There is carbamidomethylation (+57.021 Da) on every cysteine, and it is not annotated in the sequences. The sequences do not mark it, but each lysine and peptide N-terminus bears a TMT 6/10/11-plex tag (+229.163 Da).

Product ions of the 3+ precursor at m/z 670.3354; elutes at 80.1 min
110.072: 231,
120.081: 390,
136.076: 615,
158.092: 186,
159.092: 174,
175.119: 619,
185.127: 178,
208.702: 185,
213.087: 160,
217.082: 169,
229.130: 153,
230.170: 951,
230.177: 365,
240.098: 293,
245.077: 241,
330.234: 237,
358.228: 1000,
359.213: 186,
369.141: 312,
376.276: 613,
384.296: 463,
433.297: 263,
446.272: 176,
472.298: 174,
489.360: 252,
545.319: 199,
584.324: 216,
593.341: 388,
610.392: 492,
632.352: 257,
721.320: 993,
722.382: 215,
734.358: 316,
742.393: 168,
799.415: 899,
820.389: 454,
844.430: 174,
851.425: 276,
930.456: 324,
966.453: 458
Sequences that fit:
1. QPEGTGMIDEEFTVAR	very strong, 99%
Molecular formula: C83[13C]4H138N21[15N]O30S; Theoretical neutral mass: 2007.9774 Da; Precursor error: +3.4 ppm; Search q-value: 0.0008; Protein: Kinesin-1 heavy chain (KIF5B, P33176); Residues: 576-591; Order taken from the database: P2-E3, G4-T5, T13-A15
Annotated peaks:
110.072: 231 <?>,
120.081: 390 <imm. F>,
136.076: 615 <?>,
158.092: 186 <y1-17>,
159.092: 174 <?>,
175.119: 619 <y1>,
185.127: 178 <?>,
208.702: 185 <?>,
213.087: 160 <?>,
217.082: 169 <?>,
229.130: 153 <y2-17>,
230.170: 951 <intact tag>,
230.177: 365 <?>,
240.098: 293 <?>,
245.077: 241 <?>,
330.234: 237 <a1>,
358.228: 1000 <b1>,
359.213: 186 <?>,
369.141: 312 <?>,
376.276: 613 <?>,
384.296: 463 <?>,
433.297: 263 <?>,
446.272: 176 <y4>,
472.298: 174 <?>,
489.360: 252 <?>,
545.319: 199 <?>,
584.324: 216 <b3>,
593.341: 388 <y5>,
610.392: 492 <?>,
632.352: 257 <?>,
721.320: 993 <?>,
722.382: 215 <y6>,
734.358: 316 <?>,
742.393: 168 <b5>,
799.415: 899 <b6>,
820.389: 454 <?>,
844.430: 174 <?>,
851.425: 276 <y7>,
930.456: 324 <b7>,
966.453: 458 <y8>

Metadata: The sample was obtained from Homo sapiens. The sample: run type: fraction series; material: cells; fraction: 2. The proteins underwent trypsin digestion. Instrument: Q Exactive HF, HCD.